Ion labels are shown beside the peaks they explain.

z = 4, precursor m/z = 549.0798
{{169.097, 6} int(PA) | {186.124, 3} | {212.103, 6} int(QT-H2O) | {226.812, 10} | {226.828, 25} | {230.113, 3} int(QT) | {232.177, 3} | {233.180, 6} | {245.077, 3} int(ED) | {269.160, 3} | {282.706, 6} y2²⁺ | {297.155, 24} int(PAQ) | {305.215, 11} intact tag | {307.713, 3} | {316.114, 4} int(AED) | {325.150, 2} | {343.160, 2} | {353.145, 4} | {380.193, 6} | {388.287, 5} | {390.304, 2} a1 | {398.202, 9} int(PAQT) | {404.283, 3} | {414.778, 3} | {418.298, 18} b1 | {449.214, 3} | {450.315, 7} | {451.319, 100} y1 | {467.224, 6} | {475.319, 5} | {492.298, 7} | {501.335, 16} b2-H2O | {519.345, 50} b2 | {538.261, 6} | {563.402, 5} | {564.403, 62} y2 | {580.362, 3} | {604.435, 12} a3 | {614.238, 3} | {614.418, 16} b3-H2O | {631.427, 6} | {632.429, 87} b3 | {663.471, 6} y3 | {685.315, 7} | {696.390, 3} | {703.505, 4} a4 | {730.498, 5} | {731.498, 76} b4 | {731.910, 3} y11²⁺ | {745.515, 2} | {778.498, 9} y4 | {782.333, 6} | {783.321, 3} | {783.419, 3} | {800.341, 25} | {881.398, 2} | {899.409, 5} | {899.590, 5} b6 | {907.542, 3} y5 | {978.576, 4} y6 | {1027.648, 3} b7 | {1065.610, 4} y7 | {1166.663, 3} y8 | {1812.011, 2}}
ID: [+304.2071]-LTIVPAQTSAEDVLK[+304.2071]
Confidence: 99%
Modified residues: a TMTpro tag on the N-terminus and a TMTpro tag on K15
Precursor mass error: -0.6 ppm
Bond coverage: 13 of 14
Precursor neutral mass: 2192.290 Da
Order not fixed by the main ion series: P5-A6

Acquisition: Enzyme: trypsin. Instrument: Orbitrap Fusion Lumos.